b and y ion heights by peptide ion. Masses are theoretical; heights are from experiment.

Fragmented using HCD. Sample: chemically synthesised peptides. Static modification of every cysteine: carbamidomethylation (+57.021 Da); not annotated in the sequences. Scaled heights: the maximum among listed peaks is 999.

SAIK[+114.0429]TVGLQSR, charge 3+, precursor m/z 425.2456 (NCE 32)
159.076	160	b2
175.119	80	y1
252.150	10	y4++
262.151	120	y2
272.160	20	b3
390.210	330	y3
501.788	50	y8++
503.294	130	y4
514.298	20	b4
558.330	30	y9++
560.315	999	y5
615.346	40	b5
659.383	240	y6
760.431	340	y7
771.436	20	b7
1002.569	40	y8

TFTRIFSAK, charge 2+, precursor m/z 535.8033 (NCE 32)
147.113	999	y1
218.150	360	y2
249.123	200	b2
305.182	340	y3
411.745	100	y7++
427.232	40	b7++
452.250	140	y4
485.279	240	y8++
506.272	250	b4
565.334	30	y5
619.356	180	b5
721.436	80	y6
766.425	350	b6
822.483	819	y7
853.457	619	b7
924.494	969	b8
969.552	140	y8

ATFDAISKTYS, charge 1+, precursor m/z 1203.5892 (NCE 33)
173.092	230	b2
269.113	40	y2
320.160	20	b3
370.161	40	y3
435.187	959	b4
498.256	310	y4
506.225	999	b5
585.288	350	y5
619.309	200	b6
698.372	50	y6
706.341	90	b7
769.409	40	y7
834.436	40	b8
935.483	370	b9
1098.547	60	b10

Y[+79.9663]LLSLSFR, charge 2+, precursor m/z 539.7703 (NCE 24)
175.119	50	y1
322.187	80	y2
357.121	659	b2
361.713	40	y6++
409.219	400	y3
470.205	190	b3
522.303	280	y4
557.237	100	b4
609.336	999	y5
670.321	20	b5
722.420	759	y6
835.504	40	y7

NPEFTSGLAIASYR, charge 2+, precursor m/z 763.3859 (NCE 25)
175.119	53	y1
212.103	473	b2
338.182	70	y2
341.146	438	b3
425.214	158	y3
488.214	245	b4
496.251	368	y4
589.262	158	b5
609.336	263	y5
657.838	35	y12++
676.294	35	b6
680.373	438	y6
706.364	701	y13++
733.315	35	b7
793.457	175	y7
846.399	105	b8
850.478	508	y8
917.436	88	b9
937.510	701	y9
1030.520	70	b10
1038.558	999	y10
1101.557	35	b11
1185.626	754	y11
1314.669	193	y12

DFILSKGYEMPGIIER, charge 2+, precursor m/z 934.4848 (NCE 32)
175.119	280	y1
263.103	589	b2
304.162	50	y2
376.187	480	b3
417.246	50	y3
489.271	80	b4
576.303	40	b5
646.837	220	y11++
684.404	340	y6
690.353	110	y12++
746.895	110	y13++
761.419	40	b7
803.437	100	y14++
815.444	230	y7
876.971	70	y15++
924.483	50	b8
944.487	210	y8
1107.550	240	y9
1164.572	999	y10
1184.566	30	b10
1292.667	270	y11
1338.640	350	b12
1379.699	500	y12
1492.783	240	y13

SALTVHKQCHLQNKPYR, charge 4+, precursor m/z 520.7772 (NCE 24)
159.076	130	b2
272.160	30	b3
373.208	10	b4
435.235	70	y3
491.258	30	y11+++
536.944	110	y12+++
549.291	30	b14+++
569.967	120	y13+++
603.649	410	y14+++
608.306	10	y9++
635.997	40	b16+++
641.344	999	y15+++
665.023	110	y16+++
672.336	10	y10++
702.364	10	b12++
736.383	20	y11++
804.912	10	y12++
805.432	20	y6

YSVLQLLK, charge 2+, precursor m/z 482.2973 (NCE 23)
147.113	148	y1
251.103	537	b2
260.197	74	y2
350.171	74	b3
357.250	92	y6++
373.281	74	y3
463.255	37	b4
501.340	185	y4
614.424	574	y5
704.398	37	b6
713.492	999	y6
800.524	721	y7
817.482	74	b7